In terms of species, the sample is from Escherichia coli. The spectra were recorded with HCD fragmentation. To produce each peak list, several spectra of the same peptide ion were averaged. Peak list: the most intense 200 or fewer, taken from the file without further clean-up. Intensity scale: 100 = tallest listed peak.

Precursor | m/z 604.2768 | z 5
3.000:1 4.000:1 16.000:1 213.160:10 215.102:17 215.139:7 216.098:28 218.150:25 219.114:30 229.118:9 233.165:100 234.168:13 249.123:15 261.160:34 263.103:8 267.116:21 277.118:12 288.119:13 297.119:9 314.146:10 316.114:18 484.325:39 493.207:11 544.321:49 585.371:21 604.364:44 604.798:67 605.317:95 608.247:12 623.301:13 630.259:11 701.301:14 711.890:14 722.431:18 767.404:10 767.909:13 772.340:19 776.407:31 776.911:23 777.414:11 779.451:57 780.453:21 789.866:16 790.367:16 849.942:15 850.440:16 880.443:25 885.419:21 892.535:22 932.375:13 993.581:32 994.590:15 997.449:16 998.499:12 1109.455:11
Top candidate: YMQGQVTADVSQMAEDQHLLAAHC[Carbamidomethyl]DAK 0.90
Chemical formula: C125H197N37O44S3
Matched intensity: 16%
Backbone bonds with an ion: 9 of 26
From protein: tRNA-modifying protein YgfZ (ygfZ, P0ADE8)
Organism: Escherichia coli
Explained peaks: y2 (218.150) | y8 (885.419) | a2 (267.116) | y7 (772.340) | y14^2+ (789.866) | y14^2+ iso1 (790.367) | y6 (701.301) | y11-18^2+ (623.301) | b5 (608.247) | y9 (998.499) | y5 (630.259) | y4 (493.207)